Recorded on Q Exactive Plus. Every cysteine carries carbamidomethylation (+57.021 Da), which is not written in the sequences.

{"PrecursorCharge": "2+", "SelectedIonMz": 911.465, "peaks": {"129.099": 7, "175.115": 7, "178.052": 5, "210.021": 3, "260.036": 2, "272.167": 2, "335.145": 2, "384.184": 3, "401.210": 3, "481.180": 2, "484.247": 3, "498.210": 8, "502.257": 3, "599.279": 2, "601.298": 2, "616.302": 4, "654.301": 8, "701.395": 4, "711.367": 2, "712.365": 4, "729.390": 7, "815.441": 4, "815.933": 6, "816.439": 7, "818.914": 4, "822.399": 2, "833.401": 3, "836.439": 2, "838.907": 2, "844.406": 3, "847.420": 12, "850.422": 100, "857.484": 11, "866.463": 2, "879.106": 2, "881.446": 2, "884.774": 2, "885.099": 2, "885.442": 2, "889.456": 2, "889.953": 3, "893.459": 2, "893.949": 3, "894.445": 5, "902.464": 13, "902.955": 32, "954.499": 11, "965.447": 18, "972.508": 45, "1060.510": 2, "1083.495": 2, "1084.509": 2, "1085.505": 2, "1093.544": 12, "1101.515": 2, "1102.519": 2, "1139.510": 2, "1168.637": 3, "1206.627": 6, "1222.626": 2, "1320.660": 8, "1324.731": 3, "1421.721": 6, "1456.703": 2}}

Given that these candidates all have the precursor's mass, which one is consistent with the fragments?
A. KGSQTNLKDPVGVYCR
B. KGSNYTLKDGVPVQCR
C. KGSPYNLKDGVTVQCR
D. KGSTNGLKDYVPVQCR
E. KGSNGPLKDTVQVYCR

KGSQTNLKDPVGVYCR, choice A. Ion matches (b and y): 21 for A, 5 for B, 6 for C, 4 for D and 6 for E.

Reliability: confident
Marked peaks: 175.115 [y1] | 335.145 [y2] | 384.184 [b4-NH3] | 401.210 [b4] | 481.180 [y3-NH3] | 484.247 [b5-H2O] | 498.210 [y3] | 502.257 [b5] | 599.279 [b6-NH3] | 616.302 [b6] | 654.301 [y5] | 701.395 [a7] | 711.367 [y12^2+] | 712.365 [b7-NH3] | 729.390 [b7] | 818.914 [y14^2+] | 833.401 [y7-NH3] | 838.907 [y15-NH3^2+] | 847.420 [y15^2+] | 850.422 [y7] | 857.484 [b8] | 902.464 [prec-H2O^2+] | 902.955 [prec-NH3^2+] | 954.499 [b9-H2O] | 965.447 [y8] | 972.508 [b9] | 1093.544 [y9] | 1168.637 [b11] | 1206.627 [y10] | 1320.660 [y11] | 1324.731 [b13] | 1421.721 [y12]